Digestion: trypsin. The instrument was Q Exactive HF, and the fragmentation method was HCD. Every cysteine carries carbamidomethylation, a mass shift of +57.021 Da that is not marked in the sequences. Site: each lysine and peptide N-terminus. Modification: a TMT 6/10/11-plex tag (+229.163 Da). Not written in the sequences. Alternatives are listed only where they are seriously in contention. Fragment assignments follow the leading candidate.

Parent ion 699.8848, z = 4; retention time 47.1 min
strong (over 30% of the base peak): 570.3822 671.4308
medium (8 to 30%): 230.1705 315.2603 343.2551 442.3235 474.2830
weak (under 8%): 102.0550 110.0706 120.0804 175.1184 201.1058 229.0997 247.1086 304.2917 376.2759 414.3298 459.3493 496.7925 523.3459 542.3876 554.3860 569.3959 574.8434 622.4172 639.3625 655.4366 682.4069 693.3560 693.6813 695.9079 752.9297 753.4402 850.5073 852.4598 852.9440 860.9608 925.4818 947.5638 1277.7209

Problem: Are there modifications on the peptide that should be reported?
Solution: Nope.

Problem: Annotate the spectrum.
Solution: 376.2759 (y1); 523.3459 (y2); 622.4172 (y3); 753.4402 (y4); 850.5073 (y5); 947.5638 (y6); 474.2830 (y6^2); 496.7925 (b4^2); 574.8434 (b6^2); 1277.7209 (b7); 639.3625 (b7^2); 695.9079 (b8^2); 752.9297 (b9^2); 860.9608 (b11^2); 925.4818 (b12^2); 852.4598 (b11-NH3^2); 102.0550 (imm. E); 120.0804 (imm. F); 230.1705 (whole tag)

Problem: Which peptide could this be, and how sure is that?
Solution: EKFEGVELNTDEPPMVFK - near certain

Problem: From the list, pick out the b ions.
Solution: b4, b6, b7, b8, b9, b11 and b12.

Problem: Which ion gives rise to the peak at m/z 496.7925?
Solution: At m/z 496.7925: b4^2, corresponding to the first 4 residues (EKFE), charge 2+.

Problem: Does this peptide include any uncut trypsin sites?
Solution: 1, namely after K2.